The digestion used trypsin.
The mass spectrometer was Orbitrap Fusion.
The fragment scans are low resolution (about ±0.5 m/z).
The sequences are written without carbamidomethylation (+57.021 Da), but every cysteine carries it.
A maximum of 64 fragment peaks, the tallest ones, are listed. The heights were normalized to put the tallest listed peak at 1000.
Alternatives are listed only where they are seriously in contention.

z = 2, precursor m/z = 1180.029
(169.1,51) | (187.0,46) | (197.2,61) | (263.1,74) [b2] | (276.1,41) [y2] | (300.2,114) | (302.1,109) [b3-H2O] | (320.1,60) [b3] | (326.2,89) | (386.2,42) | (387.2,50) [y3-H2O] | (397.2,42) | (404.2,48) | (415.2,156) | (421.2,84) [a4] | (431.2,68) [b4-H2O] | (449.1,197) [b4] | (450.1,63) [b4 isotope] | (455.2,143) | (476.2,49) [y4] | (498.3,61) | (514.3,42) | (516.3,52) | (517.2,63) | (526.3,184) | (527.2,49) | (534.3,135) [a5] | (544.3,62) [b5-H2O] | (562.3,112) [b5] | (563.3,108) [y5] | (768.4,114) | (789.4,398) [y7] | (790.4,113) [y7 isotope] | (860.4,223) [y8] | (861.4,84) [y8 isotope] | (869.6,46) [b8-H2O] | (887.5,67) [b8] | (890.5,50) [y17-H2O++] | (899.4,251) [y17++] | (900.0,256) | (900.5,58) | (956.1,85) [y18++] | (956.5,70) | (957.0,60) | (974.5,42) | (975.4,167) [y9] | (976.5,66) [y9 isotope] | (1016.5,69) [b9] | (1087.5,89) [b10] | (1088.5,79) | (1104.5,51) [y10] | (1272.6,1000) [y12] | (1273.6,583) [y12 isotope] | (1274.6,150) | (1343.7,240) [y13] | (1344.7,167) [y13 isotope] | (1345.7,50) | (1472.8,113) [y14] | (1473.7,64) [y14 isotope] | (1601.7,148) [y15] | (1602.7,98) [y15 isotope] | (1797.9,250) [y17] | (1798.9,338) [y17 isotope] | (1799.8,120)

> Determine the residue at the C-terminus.
K (lysine).

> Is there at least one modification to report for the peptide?
No, none.

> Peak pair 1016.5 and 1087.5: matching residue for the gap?
They sit 71.0 apart, and that matches alanine (A) (residue mass 71.0).

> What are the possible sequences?
FDGELPVEEAPAEDAPESAEEK, 99%

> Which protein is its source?
Small ribosomal subunit protein eS6 (rps6e, A9A110), residues 110 to 131.

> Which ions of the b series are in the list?
b2, b3, b4, b5, b8, b9 and b10.